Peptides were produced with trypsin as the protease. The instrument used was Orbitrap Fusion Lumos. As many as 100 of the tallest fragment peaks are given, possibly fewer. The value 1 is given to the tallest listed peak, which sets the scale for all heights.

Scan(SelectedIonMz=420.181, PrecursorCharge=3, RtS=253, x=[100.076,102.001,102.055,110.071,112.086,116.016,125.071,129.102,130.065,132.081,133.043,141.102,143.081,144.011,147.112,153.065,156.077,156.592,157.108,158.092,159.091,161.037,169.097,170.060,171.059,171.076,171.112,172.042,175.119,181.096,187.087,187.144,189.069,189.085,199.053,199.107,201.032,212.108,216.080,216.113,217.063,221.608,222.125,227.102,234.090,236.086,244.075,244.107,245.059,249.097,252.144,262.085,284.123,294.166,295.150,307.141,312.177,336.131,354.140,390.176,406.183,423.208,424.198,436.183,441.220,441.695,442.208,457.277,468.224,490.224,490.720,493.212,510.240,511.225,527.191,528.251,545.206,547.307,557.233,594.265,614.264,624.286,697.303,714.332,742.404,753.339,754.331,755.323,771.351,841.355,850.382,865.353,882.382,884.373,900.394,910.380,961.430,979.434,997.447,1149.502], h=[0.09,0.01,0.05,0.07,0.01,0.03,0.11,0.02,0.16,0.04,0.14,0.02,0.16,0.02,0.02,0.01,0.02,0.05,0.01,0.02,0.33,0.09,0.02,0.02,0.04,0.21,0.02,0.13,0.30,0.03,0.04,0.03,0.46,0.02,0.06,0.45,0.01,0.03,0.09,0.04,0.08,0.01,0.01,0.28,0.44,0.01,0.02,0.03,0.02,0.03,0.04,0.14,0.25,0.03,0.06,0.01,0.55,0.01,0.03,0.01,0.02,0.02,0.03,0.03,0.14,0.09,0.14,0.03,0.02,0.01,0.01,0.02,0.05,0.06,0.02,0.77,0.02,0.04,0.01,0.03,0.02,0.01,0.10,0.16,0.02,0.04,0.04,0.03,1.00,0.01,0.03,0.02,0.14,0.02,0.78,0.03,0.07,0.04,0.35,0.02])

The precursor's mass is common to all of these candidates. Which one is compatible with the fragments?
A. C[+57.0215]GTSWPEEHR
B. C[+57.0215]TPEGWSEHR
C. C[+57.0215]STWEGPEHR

Chosen: B (C[+57.0215]TPEGWSEHR).

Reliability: 99%
Peak labels:
* 175.119 = y1
* 312.177 = y2
* 156.592 = y2++
* 441.220 = y3
* 528.251 = y4
* 714.332 = y5
* 771.351 = y6
* 900.394 = y7
* 997.447 = y8
* 262.085 = b2
* 545.206 = b5
* 157.108 = y1-H2O
* 158.092 = y1-NH3
* 294.166 = y2-H2O
* 295.150 = y2-NH3
* 423.208 = y3-H2O
* 212.108 = y3-H2O++
* 510.240 = y4-H2O
* 511.225 = y4-NH3
* 697.303 = y5-NH3
* 753.339 = y6-H2O
* 754.331 = y6-NH3
* 882.382 = y7-H2O
* 441.695 = y7-H2O++
* 979.434 = y8-H2O
* 490.224 = y8-H2O++
* 244.075 = b2-H2O
* 527.191 = b5-H2O
* 133.043 = a1
* 234.090 = a2
* 171.112 = int. TP-CO
* 181.096 = int. TP-H2O
* 199.107 = int. TP
* 216.113 = int. GW-CO
* 227.102 = int. PE
* 244.107 = int. GW
* 284.123 = int. PEG
* 336.131 = int. SEH-H2O
* 354.140 = int. SEH
* 557.233 = int. PEGWS
* 102.055 = imm(E)
* 110.071 = imm(H)
* 112.086 = imm(R-NH3)
* 159.091 = imm(W)